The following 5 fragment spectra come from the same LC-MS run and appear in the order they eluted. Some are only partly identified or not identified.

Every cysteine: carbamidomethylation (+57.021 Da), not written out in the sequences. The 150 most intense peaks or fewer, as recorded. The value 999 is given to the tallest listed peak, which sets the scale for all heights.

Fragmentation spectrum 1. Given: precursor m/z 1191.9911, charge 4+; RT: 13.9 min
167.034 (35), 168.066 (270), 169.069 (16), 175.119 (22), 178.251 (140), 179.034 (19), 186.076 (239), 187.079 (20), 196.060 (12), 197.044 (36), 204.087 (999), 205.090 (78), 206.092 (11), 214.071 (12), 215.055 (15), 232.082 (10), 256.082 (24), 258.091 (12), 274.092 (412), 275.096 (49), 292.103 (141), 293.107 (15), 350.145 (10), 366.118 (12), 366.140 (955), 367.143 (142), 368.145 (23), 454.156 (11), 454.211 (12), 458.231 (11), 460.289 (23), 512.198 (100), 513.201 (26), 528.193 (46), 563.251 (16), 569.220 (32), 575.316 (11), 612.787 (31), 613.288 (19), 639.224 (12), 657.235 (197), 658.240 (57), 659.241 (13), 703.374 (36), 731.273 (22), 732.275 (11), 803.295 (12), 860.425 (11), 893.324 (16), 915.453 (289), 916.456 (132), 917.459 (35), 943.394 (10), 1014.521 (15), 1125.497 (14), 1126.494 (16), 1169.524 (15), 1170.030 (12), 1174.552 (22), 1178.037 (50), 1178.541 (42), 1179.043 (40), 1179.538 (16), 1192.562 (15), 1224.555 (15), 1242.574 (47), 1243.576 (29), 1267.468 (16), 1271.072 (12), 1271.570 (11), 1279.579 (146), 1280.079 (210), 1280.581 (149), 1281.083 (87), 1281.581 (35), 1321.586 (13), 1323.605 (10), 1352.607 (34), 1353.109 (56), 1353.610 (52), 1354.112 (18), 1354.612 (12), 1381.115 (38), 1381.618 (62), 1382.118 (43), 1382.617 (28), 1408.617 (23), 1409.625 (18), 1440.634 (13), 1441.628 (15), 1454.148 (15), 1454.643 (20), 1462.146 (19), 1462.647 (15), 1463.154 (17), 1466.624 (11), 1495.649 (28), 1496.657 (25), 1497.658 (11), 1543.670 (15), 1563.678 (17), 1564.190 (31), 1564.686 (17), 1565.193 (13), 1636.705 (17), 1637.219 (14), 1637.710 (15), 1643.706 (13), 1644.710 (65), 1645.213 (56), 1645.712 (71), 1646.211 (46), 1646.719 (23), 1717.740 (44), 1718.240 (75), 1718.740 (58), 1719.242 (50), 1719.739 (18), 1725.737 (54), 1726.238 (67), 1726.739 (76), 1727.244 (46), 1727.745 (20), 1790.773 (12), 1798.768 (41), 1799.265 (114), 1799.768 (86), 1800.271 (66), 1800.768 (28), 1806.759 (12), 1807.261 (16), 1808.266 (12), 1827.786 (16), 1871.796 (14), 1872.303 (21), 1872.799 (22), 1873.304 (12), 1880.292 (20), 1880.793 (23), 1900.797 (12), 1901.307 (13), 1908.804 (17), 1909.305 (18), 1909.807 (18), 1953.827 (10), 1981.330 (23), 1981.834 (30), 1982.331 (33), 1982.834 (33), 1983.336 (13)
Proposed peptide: GLTFQQNASSM[Oxidation]CVPDQDTAIR, glycosylated (about 2409 Da of glycan, composition uncertain), taking the precursor as the M+1 isotope peak, 90%
Assigned peaks: 168.066 = ox HexNAc-2H2O, 169.069 = ox HexNAc-2H2O isotope, 175.119 = y1, 186.076 = ox HexNAc-H2O, 187.079 = ox HexNAc-H2O isotope, 204.087 = ox HexNAc, 205.090 = ox HexNAc isotope, 206.092 = ox HexNAc 2nd isotope, 274.092 = ox NeuAc-H2O, 275.096 = ox NeuAc-H2O isotope, 292.103 = ox NeuAc, 293.107 = ox NeuAc isotope, 366.140 = ox HexHexNAc, 367.143 = ox HexHexNAc isotope, 368.145 = ox HexHexNAc 2nd isotope, 458.231 = y8++, 460.289 = y4, 512.198 = ox HexHexNAcFuc, 513.201 = ox HexHexNAcFuc isotope, 528.193 = ox Hex2HexNAc, 575.316 = y5, 657.235 = ox HexHexNAcNeuAc, 658.240 = ox HexHexNAcNeuAc isotope, 659.241 = ox HexHexNAcNeuAc 2nd isotope, 703.374 = y6, 860.425 = b8, 915.453 = y8, 916.456 = y8 isotope, 917.459 = y8 2nd isotope, 1014.521 = y9, 1174.552 = y10, 1178.037 = Y0++, 1178.541 = Y0++ isotope, 1179.043 = Y0++ 2nd isotope, 1179.538 = Y0++ 3rd isotope, 1279.579 = Y1++, 1280.079 = Y1++ isotope, 1280.581 = Y1++ 2nd isotope, 1281.083 = Y1++ 3rd isotope, 1321.586 = y11, 1352.607 = Y1+Fuc++, 1353.109 = Y1+Fuc++ isotope, 1353.610 = Y1+Fuc++ 2nd isotope, 1354.112 = Y1+Fuc++ 3rd isotope, 1381.115 = Y2++, 1381.618 = Y2++ isotope, 1382.118 = Y2++ 2nd isotope, 1382.617 = Y2++ 3rd isotope, 1408.617 = y12, 1409.625 = y12 isotope, 1440.634 = b13, 1441.628 = b13 isotope, 1454.148 = Y2+Fuc++, 1454.643 = Y2+Fuc++ isotope, 1462.146 = Y3++, 1462.647 = Y3++ isotope, 1463.154 = Y3++ 2nd isotope, 1495.649 = y13, 1496.657 = y13 isotope, 1497.658 = y13 2nd isotope, 1790.773 = y16-H2O

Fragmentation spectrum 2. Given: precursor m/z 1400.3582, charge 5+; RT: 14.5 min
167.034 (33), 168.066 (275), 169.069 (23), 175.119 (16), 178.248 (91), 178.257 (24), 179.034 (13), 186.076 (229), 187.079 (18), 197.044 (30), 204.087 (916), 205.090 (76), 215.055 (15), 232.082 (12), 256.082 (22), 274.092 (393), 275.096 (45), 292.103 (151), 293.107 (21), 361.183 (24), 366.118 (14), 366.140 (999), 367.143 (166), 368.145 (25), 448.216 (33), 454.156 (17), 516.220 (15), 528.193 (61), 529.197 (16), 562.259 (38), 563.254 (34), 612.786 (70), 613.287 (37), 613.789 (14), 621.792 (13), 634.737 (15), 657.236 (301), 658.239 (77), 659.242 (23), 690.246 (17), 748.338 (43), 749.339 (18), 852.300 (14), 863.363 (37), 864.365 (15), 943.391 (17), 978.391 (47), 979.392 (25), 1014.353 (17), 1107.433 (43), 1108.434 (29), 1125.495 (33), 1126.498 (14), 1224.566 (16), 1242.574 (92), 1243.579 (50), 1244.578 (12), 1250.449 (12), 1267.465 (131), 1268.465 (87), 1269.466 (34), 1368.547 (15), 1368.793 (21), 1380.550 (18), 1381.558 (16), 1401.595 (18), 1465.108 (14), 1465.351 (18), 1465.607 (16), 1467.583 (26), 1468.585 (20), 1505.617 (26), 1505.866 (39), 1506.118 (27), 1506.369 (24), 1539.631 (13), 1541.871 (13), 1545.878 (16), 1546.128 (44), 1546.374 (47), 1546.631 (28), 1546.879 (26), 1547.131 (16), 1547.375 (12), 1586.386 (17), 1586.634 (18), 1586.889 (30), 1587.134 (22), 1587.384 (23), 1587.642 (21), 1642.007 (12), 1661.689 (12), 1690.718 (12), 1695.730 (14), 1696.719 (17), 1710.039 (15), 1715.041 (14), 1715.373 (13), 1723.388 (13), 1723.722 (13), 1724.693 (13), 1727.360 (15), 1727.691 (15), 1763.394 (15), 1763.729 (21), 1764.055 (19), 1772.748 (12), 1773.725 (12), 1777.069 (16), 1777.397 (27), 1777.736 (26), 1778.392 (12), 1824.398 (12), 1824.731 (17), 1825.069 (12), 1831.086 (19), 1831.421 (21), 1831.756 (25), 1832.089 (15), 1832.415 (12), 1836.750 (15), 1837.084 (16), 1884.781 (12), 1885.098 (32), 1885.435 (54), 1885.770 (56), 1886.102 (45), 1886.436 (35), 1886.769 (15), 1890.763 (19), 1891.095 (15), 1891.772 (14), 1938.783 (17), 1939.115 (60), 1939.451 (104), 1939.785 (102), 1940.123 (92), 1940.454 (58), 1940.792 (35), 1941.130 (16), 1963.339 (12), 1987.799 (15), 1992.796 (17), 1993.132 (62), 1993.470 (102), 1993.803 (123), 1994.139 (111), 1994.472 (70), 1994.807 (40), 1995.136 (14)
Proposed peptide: no reliable match

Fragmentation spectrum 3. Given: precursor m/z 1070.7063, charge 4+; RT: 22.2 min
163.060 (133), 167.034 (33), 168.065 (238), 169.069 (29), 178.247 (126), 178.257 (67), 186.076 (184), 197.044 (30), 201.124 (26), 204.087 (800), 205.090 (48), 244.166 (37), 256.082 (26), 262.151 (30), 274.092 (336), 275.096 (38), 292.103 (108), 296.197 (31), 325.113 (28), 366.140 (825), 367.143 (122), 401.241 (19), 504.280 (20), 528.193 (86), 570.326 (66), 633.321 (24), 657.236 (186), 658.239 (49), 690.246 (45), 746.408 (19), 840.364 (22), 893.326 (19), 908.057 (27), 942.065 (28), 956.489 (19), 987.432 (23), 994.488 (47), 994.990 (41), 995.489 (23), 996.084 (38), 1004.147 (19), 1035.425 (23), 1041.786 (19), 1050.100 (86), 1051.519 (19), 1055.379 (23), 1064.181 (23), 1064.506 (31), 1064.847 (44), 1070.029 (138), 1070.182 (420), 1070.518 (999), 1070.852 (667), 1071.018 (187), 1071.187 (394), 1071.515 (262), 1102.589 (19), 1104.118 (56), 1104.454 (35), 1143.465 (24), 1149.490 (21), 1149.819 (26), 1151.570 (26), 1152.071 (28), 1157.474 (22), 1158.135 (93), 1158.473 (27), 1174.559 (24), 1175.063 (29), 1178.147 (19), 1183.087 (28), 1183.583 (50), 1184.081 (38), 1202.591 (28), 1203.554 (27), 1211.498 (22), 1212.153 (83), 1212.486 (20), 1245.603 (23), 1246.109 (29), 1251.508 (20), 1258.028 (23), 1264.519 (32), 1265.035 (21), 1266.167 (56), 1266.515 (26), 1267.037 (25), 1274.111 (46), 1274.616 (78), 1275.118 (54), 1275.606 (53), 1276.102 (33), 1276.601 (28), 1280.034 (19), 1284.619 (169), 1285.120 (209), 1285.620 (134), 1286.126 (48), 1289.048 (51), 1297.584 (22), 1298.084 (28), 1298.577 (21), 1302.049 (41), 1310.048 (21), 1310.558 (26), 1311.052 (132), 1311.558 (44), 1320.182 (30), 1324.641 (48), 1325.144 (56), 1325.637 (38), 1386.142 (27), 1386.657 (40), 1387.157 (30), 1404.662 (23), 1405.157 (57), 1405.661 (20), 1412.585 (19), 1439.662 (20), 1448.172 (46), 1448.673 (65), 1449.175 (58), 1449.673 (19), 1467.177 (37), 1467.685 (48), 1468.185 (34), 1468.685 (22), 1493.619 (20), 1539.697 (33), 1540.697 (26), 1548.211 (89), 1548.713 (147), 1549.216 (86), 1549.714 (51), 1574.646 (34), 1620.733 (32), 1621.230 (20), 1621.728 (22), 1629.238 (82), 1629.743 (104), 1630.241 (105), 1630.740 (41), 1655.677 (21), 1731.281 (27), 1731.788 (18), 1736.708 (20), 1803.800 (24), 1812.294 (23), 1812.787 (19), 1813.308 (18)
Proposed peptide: AALAAFNAQNNGSNFQLEEISR plus an N-glycan near 1914 Da; its composition is open, taking the precursor as the M+1 isotope peak, 90%
Assigned peaks: 168.065 = ox HexNAc-2H2O, 169.069 = ox HexNAc-2H2O isotope, 186.076 = ox HexNAc-H2O, 201.124 = int IS, 204.087 = ox HexNAc, 205.090 = ox HexNAc isotope, 262.151 = y2, 274.092 = ox NeuAc-H2O, 275.096 = ox NeuAc-H2O isotope, 292.103 = ox NeuAc, 366.140 = ox HexHexNAc, 367.143 = ox HexHexNAc isotope, 504.280 = y4, 528.193 = ox Hex2HexNAc, 633.321 = y5, 657.236 = ox HexHexNAcNeuAc, 658.239 = ox HexHexNAcNeuAc isotope, 746.408 = y6, 1183.087 = Y0++, 1183.583 = Y0++ isotope, 1184.081 = Y0++ 2nd isotope, 1284.619 = Y1++, 1285.120 = Y1++ isotope, 1285.620 = Y1++ 2nd isotope, 1286.126 = Y1++ 3rd isotope, 1467.177 = Y3++, 1467.685 = Y3++ isotope, 1468.185 = Y3++ 2nd isotope, 1468.685 = Y3++ 3rd isotope, 1548.211 = Y4++, 1548.713 = Y4++ isotope, 1549.216 = Y4++ 2nd isotope, 1549.714 = Y4++ 3rd isotope, 1629.238 = Y5++, 1629.743 = Y5++ isotope, 1630.241 = Y5++ 2nd isotope, 1630.740 = Y5++ 3rd isotope

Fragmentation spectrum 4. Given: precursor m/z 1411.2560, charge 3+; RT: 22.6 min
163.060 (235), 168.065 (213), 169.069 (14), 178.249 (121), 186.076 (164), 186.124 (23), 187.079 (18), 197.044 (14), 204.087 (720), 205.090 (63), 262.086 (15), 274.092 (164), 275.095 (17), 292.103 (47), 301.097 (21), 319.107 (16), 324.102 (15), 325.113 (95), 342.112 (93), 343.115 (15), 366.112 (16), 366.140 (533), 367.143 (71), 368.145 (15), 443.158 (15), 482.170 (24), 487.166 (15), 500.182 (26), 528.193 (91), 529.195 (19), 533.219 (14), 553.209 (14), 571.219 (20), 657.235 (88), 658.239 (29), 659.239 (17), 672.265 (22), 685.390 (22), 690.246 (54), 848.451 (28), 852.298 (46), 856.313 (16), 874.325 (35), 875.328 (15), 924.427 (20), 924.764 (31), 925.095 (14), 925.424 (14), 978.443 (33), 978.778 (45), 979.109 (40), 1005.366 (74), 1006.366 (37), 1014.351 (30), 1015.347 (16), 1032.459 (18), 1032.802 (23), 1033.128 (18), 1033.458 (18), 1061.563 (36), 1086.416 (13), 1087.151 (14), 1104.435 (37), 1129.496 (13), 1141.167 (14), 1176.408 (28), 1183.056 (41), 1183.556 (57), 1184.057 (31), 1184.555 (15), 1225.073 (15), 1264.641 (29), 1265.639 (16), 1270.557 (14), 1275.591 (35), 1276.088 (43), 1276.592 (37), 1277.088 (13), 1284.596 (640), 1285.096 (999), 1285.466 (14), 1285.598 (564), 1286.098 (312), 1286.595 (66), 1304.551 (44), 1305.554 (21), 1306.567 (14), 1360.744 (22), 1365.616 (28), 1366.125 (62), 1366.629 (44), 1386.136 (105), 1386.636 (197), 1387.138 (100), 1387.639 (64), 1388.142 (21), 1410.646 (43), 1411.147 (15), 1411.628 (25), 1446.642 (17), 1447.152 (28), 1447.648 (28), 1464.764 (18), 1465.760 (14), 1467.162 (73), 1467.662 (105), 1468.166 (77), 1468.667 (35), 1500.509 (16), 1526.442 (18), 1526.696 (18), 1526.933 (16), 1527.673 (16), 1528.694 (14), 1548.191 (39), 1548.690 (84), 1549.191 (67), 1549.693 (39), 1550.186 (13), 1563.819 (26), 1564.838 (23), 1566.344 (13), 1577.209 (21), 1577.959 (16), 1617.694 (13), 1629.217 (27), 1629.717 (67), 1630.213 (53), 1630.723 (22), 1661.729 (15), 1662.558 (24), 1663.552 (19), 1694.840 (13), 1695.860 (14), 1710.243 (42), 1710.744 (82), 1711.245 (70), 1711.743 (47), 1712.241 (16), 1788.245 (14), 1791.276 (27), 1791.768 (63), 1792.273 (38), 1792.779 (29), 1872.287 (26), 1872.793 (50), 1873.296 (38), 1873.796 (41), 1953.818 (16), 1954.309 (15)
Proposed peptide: STGKPTLYNVSLVMSDTAGTCY plus an N-glycan near 1867 Da; its composition is open, 90%
Assigned peaks: 168.065 = ox HexNAc-2H2O, 169.069 = ox HexNAc-2H2O isotope, 186.076 = ox HexNAc-H2O, 186.124 = int GK, 187.079 = ox HexNAc-H2O isotope, 204.087 = ox HexNAc, 205.090 = ox HexNAc isotope, 262.086 = int TC, 301.097 = int GTC-H2O, 319.107 = int GTC, 324.102 = y2-H2O, 342.112 = y2, 343.115 = y2 isotope, 366.140 = ox HexHexNAc, 367.143 = ox HexHexNAc isotope, 368.145 = ox HexHexNAc 2nd isotope, 443.158 = y3, 482.170 = y4-H2O, 500.182 = y4, 528.193 = ox Hex2HexNAc, 529.195 = ox Hex2HexNAc isotope, 553.209 = y5-H2O, 571.219 = y5, 672.265 = y6, 685.390 = b7, 848.451 = b8, 856.313 = y8-H2O, 874.325 = y8, 875.328 = y8 isotope, 924.427 = Y2+++, 924.764 = Y2+++ isotope, 925.095 = Y2+++ 2nd isotope, 925.424 = Y2+++ 3rd isotope, 978.443 = Y3+++, 978.778 = Y3+++ isotope, 979.109 = Y3+++ 2nd isotope, 1005.366 = y9, 1006.366 = y9 isotope, 1032.459 = Y4+++, 1032.802 = Y4+++ isotope, 1033.128 = Y4+++ 2nd isotope, 1033.458 = Y4+++ 3rd isotope, 1061.563 = b10, 1086.416 = y10-H2O, 1104.435 = y10, 1183.056 = Y0++, 1183.556 = Y0++ isotope, 1184.057 = Y0++ 2nd isotope, 1184.555 = Y0++ 3rd isotope, 1284.596 = Y1++, 1285.096 = Y1++ isotope, 1285.598 = Y1++ 2nd isotope, 1286.098 = Y1++ 3rd isotope, 1304.551 = y12, 1305.554 = y12 isotope, 1306.567 = y12 2nd isotope, 1360.744 = b13, 1386.136 = Y2++, 1386.636 = Y2++ isotope, 1387.138 = Y2++ 2nd isotope, 1387.639 = Y2++ 3rd isotope, 1467.162 = Y3++, 1467.662 = Y3++ isotope, 1468.166 = Y3++ 2nd isotope, 1468.667 = Y3++ 3rd isotope, 1548.191 = Y4++, 1548.690 = Y4++ isotope, 1549.191 = Y4++ 2nd isotope, 1549.693 = Y4++ 3rd isotope, 1629.217 = Y5++, 1629.717 = Y5++ isotope, 1630.213 = Y5++ 2nd isotope, 1630.723 = Y5++ 3rd isotope

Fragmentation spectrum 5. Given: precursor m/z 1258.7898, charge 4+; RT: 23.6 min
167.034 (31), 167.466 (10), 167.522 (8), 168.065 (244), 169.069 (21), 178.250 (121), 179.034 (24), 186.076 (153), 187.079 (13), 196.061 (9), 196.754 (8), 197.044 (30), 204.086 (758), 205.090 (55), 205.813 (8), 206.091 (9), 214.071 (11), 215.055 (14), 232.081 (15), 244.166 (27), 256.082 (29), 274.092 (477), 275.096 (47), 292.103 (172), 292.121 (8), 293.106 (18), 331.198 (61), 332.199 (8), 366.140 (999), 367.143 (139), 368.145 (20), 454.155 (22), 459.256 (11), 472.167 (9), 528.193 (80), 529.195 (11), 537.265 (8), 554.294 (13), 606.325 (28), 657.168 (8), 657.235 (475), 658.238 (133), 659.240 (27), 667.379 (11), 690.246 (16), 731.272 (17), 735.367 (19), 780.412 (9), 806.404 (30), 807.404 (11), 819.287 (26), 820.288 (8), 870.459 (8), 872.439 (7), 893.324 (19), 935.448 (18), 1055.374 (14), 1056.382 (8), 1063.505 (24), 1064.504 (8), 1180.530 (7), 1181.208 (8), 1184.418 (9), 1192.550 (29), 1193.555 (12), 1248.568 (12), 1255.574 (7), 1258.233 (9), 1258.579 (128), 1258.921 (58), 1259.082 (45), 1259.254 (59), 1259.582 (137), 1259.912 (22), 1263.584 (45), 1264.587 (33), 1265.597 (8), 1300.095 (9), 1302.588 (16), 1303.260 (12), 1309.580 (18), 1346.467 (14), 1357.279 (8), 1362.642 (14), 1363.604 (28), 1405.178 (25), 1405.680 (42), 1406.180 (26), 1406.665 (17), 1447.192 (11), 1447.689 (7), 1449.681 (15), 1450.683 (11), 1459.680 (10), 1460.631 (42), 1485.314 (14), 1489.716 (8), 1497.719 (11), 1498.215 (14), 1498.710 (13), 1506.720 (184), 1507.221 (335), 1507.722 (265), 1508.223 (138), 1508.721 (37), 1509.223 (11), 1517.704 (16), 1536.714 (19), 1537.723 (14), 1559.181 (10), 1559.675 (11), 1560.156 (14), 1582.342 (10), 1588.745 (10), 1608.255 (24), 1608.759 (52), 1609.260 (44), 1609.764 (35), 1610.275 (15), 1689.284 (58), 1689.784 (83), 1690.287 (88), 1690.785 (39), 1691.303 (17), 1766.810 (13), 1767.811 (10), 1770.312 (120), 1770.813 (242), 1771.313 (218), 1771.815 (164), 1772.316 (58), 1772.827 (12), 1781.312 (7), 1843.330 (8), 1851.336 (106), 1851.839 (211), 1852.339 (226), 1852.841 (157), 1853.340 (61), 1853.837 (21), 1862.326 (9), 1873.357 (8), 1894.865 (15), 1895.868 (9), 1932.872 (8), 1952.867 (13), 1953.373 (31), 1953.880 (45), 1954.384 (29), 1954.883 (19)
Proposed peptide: LPTQNITFQTESSVAEQEAEFQSPK plus an N-glycan near 2223 Da; its composition is open, 90%
Assigned peaks: 168.065 = ox HexNAc-2H2O, 169.069 = ox HexNAc-2H2O isotope, 186.076 = ox HexNAc-H2O, 187.079 = ox HexNAc-H2O isotope, 204.086 = ox HexNAc, 205.090 = ox HexNAc isotope, 206.091 = ox HexNAc 2nd isotope, 244.166 = y2, 331.198 = y3, 332.199 = y3 isotope, 366.140 = ox HexHexNAc, 367.143 = ox HexHexNAc isotope, 368.145 = ox HexHexNAc 2nd isotope, 459.256 = y4, 528.193 = ox Hex2HexNAc, 529.195 = ox Hex2HexNAc isotope, 554.294 = b5, 606.325 = y5, 667.379 = b6, 735.367 = y6, 806.404 = y7, 807.404 = y7 isotope, 935.448 = y8, 1063.505 = y9, 1064.504 = y9 isotope, 1192.550 = y10, 1193.555 = y10 isotope, 1263.584 = y11, 1264.587 = y11 isotope, 1265.597 = y11 2nd isotope, 1362.642 = y12, 1405.178 = Y0++, 1405.680 = Y0++ isotope, 1406.180 = Y0++ 2nd isotope, 1449.681 = y13, 1450.683 = y13 isotope, 1506.720 = Y1++, 1507.221 = Y1++ isotope, 1507.722 = Y1++ 2nd isotope, 1508.223 = Y1++ 3rd isotope, 1536.714 = y14, 1537.723 = y14 isotope, 1608.255 = Y2++, 1608.759 = Y2++ isotope, 1609.260 = Y2++ 2nd isotope, 1609.764 = Y2++ 3rd isotope, 1689.284 = Y3++, 1689.784 = Y3++ isotope, 1690.287 = Y3++ 2nd isotope, 1690.785 = Y3++ 3rd isotope, 1766.810 = y16, 1767.811 = y16 isotope, 1770.312 = Y4++, 1770.813 = Y4++ isotope, 1771.313 = Y4++ 2nd isotope, 1771.815 = Y4++ 3rd isotope, 1851.336 = Y5++, 1851.839 = Y5++ isotope, 1852.339 = Y5++ 2nd isotope, 1852.841 = Y5++ 3rd isotope, 1894.865 = y17, 1895.868 = y17 isotope

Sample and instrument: This one is from Homo sapiens. The enzyme used for digestion was trypsin. Fragmentation by HCD; spectra measured on Orbitrap Fusion Lumos.